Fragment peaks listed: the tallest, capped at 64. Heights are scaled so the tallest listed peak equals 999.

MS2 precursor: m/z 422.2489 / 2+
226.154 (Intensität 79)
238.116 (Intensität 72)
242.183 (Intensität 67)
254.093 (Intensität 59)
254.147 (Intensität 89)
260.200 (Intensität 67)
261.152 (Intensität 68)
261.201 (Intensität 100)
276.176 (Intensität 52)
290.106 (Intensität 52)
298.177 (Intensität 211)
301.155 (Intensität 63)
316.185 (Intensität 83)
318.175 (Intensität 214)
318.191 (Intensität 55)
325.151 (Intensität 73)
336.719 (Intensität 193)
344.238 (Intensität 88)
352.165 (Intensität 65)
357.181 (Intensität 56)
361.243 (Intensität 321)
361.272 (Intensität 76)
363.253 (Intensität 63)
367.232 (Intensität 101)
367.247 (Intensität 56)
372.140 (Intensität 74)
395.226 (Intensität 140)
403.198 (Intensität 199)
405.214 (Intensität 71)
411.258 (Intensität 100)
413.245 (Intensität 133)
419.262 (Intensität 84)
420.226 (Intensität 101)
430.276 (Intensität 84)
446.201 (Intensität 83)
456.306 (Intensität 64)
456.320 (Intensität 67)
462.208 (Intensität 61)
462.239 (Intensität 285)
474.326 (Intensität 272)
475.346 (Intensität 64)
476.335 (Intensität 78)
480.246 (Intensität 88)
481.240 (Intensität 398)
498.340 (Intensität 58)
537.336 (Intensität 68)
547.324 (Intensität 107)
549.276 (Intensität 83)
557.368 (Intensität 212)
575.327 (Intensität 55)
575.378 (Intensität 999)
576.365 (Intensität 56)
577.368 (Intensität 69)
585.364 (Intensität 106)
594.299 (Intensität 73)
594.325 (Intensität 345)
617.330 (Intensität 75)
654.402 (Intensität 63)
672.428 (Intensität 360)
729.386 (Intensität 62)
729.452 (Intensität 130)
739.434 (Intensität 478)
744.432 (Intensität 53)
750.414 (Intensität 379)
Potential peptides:
* NGPTLTLK	99%
PTMs: none | Chemical formula: C37H66N10O12 | Theoretical neutral mass: 842.4862 Da | Precursor mass error: -3.5 ppm | Share of listed intensity explained: 36% | Backbone bonds with an ion: 6 of 7 | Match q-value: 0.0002 | Source protein: Lipoprotein (CCNA_03168, A0A0H3CE45) | Precursor neutral mass: 842.483 Da | Order taken from the database: L7-K8
Marked peaks:
mz,ion
260.200,y2
298.177,int TLT-18
316.185,int TLT
336.719,y6^2+
352.165,b4-18
361.243,y3
413.245,prec-18^2+
456.320,y4-18
474.326,y4
557.368,y5-18
575.378,y5
672.428,y6
729.452,y7

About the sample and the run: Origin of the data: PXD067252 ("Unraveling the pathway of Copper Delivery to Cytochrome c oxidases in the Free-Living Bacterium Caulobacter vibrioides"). Species: Caulobacter vibrioides NA1000. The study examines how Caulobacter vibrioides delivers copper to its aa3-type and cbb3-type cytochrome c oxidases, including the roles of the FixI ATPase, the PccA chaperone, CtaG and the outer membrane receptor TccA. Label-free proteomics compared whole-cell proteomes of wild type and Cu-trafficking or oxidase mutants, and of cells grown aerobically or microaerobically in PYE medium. Washed cell pellets lysed by pressure disruption with 0.01% SDS; FASP with DTT/iodoacetamide and overnight trypsin digestion; nanoElute C18 25 cm nano-LC coupled to timsTOF Pro, DDA-PASEF, Mascot search. Proteins were digested with trypsin. Source instrument: timsTOF Pro.